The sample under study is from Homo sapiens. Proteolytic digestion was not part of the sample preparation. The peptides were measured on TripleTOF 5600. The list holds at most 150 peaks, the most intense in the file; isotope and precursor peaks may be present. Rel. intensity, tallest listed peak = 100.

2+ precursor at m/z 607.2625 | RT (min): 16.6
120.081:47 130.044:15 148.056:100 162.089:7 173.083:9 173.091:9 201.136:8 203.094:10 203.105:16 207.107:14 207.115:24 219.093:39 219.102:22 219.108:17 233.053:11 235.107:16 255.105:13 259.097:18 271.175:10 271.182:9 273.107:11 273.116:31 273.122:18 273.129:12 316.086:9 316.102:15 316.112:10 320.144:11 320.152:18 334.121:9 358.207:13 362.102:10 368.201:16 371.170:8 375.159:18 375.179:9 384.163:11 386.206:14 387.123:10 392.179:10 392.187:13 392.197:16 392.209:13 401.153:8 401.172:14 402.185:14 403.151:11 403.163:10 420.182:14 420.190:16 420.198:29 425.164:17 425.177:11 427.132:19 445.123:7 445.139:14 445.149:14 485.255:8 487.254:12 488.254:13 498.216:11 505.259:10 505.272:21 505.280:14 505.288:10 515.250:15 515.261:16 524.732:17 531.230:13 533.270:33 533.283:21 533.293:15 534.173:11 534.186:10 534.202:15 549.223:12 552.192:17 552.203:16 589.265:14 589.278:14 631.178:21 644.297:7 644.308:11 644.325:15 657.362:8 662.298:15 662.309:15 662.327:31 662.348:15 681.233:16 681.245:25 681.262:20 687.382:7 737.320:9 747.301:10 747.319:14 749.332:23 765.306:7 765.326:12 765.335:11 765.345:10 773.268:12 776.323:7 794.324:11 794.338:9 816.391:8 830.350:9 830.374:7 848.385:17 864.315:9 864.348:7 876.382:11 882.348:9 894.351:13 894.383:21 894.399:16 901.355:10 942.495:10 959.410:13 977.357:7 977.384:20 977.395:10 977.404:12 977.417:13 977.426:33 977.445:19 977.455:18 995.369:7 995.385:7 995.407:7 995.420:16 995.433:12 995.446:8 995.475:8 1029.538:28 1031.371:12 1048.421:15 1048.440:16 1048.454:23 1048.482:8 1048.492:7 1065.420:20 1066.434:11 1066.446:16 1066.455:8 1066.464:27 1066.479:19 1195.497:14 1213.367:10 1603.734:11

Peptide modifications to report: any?
The answer is no.

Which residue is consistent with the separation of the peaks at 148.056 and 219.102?
The interval measures 71.046 and matches alanine (A), residue mass 71.037.

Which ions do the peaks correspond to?
148.056 -> y1, 219.102 -> y2, 320.144 -> y3, 552.192 -> y5, 681.245 -> y6, 794.324 -> y7, 235.107 -> b2, 420.190 -> b5, 533.270 -> b6, 662.309 -> b7, 765.326 -> b8, 894.351 -> b9, 995.420 -> b10, 1066.446 -> b11, 534.173 -> y5-H2O, 776.323 -> y7-H2O, 1048.421 -> y11-H2O, 402.185 -> b5-H2O, 515.261 -> b6-H2O, 644.308 -> b7-H2O, 747.319 -> b8-H2O, 876.382 -> b9-H2O, 977.404 -> b10-H2O, 1048.440 -> b11-H2O, 207.115 -> a2, 392.187 -> a5, 505.272 -> a6, 737.320 -> a8, 273.116 -> SGGA internal, 362.102 -> ECE internal, 120.081 -> imm(F)

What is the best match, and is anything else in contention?
FSGGAIECETAE (0.99)

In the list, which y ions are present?
y1, y2, y3, y5, y6 and y7.

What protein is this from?
Serotransferrin (TF, Q29443, Bos taurus), residues 383 to 394.

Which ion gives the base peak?
m/z 148.056 represents y1, namely the last residue (E), charge 1+.

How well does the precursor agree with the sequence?
Since the calculated m/z is 607.2557, the error works out to +11.2 ppm.